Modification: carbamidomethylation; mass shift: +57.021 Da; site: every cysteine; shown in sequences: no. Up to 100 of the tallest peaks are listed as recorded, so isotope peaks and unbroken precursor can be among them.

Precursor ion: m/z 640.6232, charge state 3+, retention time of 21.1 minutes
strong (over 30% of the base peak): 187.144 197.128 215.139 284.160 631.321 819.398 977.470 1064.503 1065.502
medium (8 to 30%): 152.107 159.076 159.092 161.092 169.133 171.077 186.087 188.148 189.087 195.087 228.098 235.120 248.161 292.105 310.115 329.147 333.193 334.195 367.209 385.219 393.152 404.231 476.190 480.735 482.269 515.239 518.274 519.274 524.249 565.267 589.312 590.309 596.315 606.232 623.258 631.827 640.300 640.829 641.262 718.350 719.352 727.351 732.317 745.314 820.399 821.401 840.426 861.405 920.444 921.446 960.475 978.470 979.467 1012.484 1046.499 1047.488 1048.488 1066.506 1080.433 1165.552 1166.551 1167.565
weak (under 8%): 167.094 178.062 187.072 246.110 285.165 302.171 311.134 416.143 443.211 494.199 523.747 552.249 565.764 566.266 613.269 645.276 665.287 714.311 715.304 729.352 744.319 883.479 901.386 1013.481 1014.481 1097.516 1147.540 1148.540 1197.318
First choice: ADNDKNSYGDLMNPHTK [90%]
Elemental formula: C79H122N24O30S
Calculated mass: 1918.8479 Da
Mass error: -0.1 ppm
Matched intensity: 11%
Cleavages seen: 10 of 16
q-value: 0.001
Precursor neutral mass: 1918.848 Da
Peptide ends: one end was not made by the enzyme
Peak assignments: 159.076 [a2], 187.072 [b2], 248.161 [y2], 367.209 [y3-H2O], 385.219 [y3], 416.143 [b4], 482.269 [y4], 596.315 [y5], 727.351 [y6], 745.314 [b7], 840.426 [y7], 1012.484 [y9], 1013.481 [y9 isotope], 1014.481 [y9 2nd isotope], 1080.433 [b10]

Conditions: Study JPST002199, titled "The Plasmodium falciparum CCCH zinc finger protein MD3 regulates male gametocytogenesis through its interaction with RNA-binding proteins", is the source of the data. Experimental condition: organism: Plasmodium falciparum. Peptides were produced with trypsin as the protease. Fragmented using HCD.